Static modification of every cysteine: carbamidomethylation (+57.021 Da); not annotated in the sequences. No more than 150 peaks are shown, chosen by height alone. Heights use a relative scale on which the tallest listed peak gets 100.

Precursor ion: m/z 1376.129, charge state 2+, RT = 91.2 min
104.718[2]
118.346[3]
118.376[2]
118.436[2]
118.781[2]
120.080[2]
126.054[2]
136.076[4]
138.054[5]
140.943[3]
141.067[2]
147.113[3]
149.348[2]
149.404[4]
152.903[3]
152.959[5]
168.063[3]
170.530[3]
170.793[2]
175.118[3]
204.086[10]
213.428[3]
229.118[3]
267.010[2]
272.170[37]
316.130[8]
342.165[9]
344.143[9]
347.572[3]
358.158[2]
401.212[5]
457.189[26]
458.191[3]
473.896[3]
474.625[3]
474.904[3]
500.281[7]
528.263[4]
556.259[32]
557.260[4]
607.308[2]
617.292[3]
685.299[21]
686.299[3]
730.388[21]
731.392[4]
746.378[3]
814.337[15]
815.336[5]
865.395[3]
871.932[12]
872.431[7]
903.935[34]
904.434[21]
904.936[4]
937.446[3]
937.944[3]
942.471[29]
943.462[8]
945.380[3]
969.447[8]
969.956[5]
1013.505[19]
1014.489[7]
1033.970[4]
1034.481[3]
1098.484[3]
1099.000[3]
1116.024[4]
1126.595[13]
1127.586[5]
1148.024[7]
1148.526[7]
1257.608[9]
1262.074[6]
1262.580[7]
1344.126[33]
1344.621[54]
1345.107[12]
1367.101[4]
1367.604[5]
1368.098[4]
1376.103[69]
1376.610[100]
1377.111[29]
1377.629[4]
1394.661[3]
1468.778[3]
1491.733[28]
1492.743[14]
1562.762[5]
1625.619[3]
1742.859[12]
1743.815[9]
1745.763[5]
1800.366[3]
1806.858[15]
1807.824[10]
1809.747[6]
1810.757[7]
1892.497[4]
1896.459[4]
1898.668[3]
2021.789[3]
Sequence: [+42.0106]-ADIDVEEMPM[+15.9949]APHMLAPDMVVEPR, almost certain
Mods: acetylation on the N-terminus and oxidation on M10
Chemical formula: C117H187N29O39S4
Theoretical neutral mass: 2750.2424 Da
Matched intensity: 62%
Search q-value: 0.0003
Protein match: Eukaryotic translation initiation factor 3 subunit B (AXG93_2646s1190, A0A176W7B0)
Position in protein: 2-25
Order taken from the database: A1-D2, P9-M10, P17-D18, M19-V20
Interpreted peaks: 1344.621 prec-CH4SO++ M+1, 272.170 y2, 903.935 y16++, 1344.126 prec-CH4SO++, 556.259 b5, 942.471 y8, 1491.733 y13, 457.189 b4, 904.434 y16++ M+1, 730.388 y6, 685.299 b6, 1013.505 y9, 814.337 b7, 1806.858 y16, 1492.743 y13 M+1, 1126.595 y10, 1742.859 y16-CH4SO, 871.932 y16-CH4SO++, 1257.608 y11, 342.165 b3, 344.143 internal DID, 969.447 y17++, 316.130 internal PM[+15.9949]A, 1148.024 y20++, 1148.526 y20++ M+1, 500.281 y4, 1262.580 y22++ M+1, 872.431 y16-CH4SO++ M+1, 1810.757 b16 M+1, 1262.074 y22++, 1809.747 b16, 969.956 y17++ M+1, 1367.604 prec-H2O++ M+1, 401.212 y3, 1562.762 y14, 815.336 b7 M+1, 731.392 y6 M+1, 528.263 a5, 1116.024 y20-CH4SO++, 557.260 b5 M+1, 1033.970 y18++, 1368.098 prec-H2O++ M+2, 904.936 y16++ M+2, 1367.101 prec-H2O++, 458.191 b4 M+1, 1098.484 y19++, 686.299 b6 M+1, 746.378 y13++, 229.118 internal DI, 945.380 b8, 175.118 y1, 1394.661 y12, 358.158 internal VEE

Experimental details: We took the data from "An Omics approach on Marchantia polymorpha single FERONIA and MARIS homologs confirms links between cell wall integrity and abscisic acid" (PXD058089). The sample analysed here came from Marchantia polymorpha. Experimental condition: run type: fraction series; material: thallus with rhizoids; pooled conditions: Tak-1, Tak-2, Mpfer-1, Mpmri-1; extract: strong cation exchange fractionation; fraction: SCX fraction 5. Proteins were cut into peptides with trypsin. Fragment spectra were generated by HCD and measured on Q Exactive Plus.